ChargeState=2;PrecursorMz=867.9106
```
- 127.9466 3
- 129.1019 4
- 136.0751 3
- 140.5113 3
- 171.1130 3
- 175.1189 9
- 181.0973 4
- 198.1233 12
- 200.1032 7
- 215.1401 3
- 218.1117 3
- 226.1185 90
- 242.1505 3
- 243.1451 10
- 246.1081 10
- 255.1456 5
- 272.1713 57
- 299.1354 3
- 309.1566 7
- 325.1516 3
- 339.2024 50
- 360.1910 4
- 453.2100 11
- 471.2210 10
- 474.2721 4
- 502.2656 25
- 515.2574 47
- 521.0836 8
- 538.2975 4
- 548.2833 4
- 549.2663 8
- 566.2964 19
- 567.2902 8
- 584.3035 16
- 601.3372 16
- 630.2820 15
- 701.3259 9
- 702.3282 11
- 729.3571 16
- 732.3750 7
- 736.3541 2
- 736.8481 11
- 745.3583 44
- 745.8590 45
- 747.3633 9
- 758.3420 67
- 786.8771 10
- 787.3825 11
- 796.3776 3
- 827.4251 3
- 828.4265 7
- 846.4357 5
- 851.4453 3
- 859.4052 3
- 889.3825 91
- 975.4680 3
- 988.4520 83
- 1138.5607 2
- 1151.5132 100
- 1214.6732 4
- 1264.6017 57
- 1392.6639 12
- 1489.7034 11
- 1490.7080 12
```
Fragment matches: 175.1189 (y1 +R), 272.1713 (y2 +P), 515.2574 (y5 +GGE), 630.2820 (y6 +N(+0.98)), 701.3259 (y7 +A), 758.3420 (y8 +G), 889.3825 (y9 +M), 988.4520 (y10 +V), 1151.5132 (y11 +Y), 1264.6017 (y12 +L), 1392.6639 (y13 +Q), 1489.7034 (y14 +P), 745.3583 (y14^2), 246.1081 (b3 +SGT), 471.2210 (b5 +PQ), 584.3035 (b6 +L), 747.3633 (b7 +Y), 846.4357 (b8 +V), 255.1456 (y2-NH3), 736.3541 (y14-H2O^2), 736.8481 (y14-NH3^2), 786.8771 (y15-H2O^2), 325.1516 (b4-H2O), 453.2100 (b5-H2O), 566.2964 (b6-H2O), 729.3571 (b7-H2O), 828.4265 (b8-H2O), 218.1117 (a3), 198.1233 (int PQ-CO), 226.1185 (int PQ), 242.1505 (int QL), 339.2024 (int PQL), 502.2656 (int PQLY), 601.3372 (int PQLYV), 732.3750 (int PQLYVM), 136.0751 (Y immonium), 745.8590 (y14^2 isotope), 787.3825 (y15-H2O^2 isotope), 1490.7080 (y14 isotope)
Match: SGTPQLYVMGAN(+0.98)GGEPR [0.99]
Modified residues: deamidation on N12
Molecular formula: C73H115N21O26S
Explained intensity: 90%
Bonds covered: 12 of 16
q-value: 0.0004
Protein match: Tol-Pal system protein TolB (tolB, A1AZV4)
Protein positions: 337-353
Observed mass: 1733.807 Da

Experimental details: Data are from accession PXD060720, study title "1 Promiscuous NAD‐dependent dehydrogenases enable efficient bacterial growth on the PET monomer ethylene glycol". The sample comes from Paracoccus denitrificans SD1. Sample conditions: material: cells. The proteins were cleaved with trypsin. Fragment spectra were generated by HCD and measured on Orbitrap Exploris 480.